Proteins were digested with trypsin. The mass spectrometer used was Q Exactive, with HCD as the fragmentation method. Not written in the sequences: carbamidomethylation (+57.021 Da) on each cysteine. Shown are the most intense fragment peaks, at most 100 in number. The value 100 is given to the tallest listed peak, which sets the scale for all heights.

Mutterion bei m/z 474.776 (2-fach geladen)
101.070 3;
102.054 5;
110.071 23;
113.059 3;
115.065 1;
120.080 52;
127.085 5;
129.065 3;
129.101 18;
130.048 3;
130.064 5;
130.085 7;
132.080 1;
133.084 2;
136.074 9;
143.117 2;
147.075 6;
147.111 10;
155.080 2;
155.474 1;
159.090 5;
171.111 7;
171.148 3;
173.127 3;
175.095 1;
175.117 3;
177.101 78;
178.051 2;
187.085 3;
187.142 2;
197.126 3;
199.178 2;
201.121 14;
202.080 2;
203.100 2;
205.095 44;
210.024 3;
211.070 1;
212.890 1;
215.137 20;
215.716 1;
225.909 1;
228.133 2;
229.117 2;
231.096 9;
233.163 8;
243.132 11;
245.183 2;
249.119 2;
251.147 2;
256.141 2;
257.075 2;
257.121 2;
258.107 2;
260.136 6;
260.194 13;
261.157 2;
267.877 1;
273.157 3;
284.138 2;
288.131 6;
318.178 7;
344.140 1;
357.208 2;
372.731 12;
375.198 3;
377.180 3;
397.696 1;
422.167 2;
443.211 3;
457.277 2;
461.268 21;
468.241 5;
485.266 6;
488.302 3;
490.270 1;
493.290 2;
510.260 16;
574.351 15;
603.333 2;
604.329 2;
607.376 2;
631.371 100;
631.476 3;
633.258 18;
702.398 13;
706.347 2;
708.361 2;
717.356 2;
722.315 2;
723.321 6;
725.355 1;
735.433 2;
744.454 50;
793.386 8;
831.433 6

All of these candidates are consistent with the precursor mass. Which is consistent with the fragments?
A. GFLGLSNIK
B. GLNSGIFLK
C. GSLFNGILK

A

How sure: near certain, 99%
Identified fragments: 120.080 -> imm F | 129.101 -> y1-H2O | 130.085 -> y1-NH3 | 143.117 -> internal LG-CO | 147.111 -> y1 | 171.111 -> internal LG | 173.127 -> internal LS-CO | 177.101 -> a2 | 187.085 -> b2-H2O | 201.121 -> internal LS | 202.080 -> internal SN | 205.095 -> b2 | 228.133 -> internal NI | 233.163 -> internal FL-CO | 260.194 -> y2 | 261.157 -> internal FL | 318.178 -> b3 | 357.208 -> y3-NH3 | 372.731 -> y7++ | 375.198 -> b4 | 461.268 -> y4 | 574.351 -> y5 | 631.371 -> y6 | 744.454 -> y7